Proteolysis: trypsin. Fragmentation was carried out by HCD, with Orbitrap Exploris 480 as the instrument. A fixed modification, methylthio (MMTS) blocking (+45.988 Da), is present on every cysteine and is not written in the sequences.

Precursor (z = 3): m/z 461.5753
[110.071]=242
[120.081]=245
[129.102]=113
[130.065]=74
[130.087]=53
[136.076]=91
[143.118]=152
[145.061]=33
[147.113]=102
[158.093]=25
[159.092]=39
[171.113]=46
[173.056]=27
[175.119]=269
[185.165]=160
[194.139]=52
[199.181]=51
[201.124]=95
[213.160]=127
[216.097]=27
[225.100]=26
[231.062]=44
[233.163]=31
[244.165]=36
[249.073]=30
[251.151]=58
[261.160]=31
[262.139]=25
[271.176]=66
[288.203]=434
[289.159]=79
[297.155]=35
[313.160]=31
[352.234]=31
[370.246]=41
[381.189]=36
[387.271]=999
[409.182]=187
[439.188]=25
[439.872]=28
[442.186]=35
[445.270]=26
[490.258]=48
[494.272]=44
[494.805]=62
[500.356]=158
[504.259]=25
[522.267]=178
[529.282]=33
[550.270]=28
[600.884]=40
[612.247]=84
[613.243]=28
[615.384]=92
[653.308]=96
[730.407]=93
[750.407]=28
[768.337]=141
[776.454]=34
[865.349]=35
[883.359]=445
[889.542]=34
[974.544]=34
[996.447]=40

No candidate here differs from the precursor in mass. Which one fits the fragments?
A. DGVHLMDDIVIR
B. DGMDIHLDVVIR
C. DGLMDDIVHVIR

DGVHLMDDIVIR, listed as A. How many b and y ions does each candidate match? 16 for A, 6 for B and 6 for C.

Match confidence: confident, 99%
Matched peaks: {"imm(H)": 110.07, "a2": 145.06, "y1-17": 158.09, "b2": 173.06, "y1": 175.12, "internal IV-28": 185.17, "y3^2": 194.14, "internal IV": 213.16, "internal DD": 231.06, "internal HL": 251.15, "y2-17": 271.18, "y2": 288.20, "y3-17": 370.25, "a4": 381.19, "y3": 387.27, "b4": 409.18, "b8^2": 442.19, "a5": 494.27, "y4": 500.36, "b5-18": 504.26, "b5": 522.27, "y5": 615.38, "b6": 653.31, "y6": 730.41, "b7": 768.34, "b8-18": 865.35, "b8": 883.36, "y8": 974.54, "b9": 996.45}